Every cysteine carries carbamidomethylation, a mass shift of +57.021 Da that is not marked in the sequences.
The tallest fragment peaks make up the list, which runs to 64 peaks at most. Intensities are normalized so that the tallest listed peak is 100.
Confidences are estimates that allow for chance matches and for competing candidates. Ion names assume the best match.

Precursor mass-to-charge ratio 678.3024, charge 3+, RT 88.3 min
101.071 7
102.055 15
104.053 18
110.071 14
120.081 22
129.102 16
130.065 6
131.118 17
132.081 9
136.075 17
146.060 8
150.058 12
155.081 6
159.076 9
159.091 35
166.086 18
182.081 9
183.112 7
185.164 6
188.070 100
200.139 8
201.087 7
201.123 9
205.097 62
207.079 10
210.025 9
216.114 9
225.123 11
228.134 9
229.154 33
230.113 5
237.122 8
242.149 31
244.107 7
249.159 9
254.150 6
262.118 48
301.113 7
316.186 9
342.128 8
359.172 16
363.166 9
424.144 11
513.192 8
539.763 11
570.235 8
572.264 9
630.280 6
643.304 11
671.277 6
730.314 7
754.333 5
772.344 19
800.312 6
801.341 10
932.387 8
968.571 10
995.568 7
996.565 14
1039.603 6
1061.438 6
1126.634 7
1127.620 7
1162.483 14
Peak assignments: y1 = 205.097; y2 = 262.118; y3 = 363.166; y6 = 730.314; y7 = 801.341; y8 = 932.387; y9 = 1061.438; y10 = 1162.483; b2 = 242.149; b6 = 572.264; b7 = 643.304; b8 = 772.344; y2-H2O = 244.107; b2-NH3 = 225.123; b8-H2O = 754.333; SAA internal = 230.113; QGD internal = 301.113; immonium Q = 101.071; immonium E = 102.055; immonium M = 104.053; immonium H = 110.071; immonium W = 159.091
What it could be:
1. IQGDSAAEVTEMAHTETGW 99%
Molecular formula: C85H129N23O33S; Calculated monoisotopic mass: 2031.8844 Da; Error: +0.5 ppm; Explained intensity: 41%; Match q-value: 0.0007; Protein's organism: Homo sapiens; Precursor neutral mass: 2031.885 Da

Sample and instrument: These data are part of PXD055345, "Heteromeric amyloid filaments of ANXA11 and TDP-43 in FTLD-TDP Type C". Organism of origin: Homo sapiens. Sample conditions: material: prefrontal cortex, sarkosyl-insoluble filament extract; clinical group: FTLD-TDP type C; extract: sarkosyl-insoluble, chymotrypsin digest; fraction: 1. Digestion: chymotrypsin. The mass spectrometer used was Q Exactive Plus, with HCD as the fragmentation method.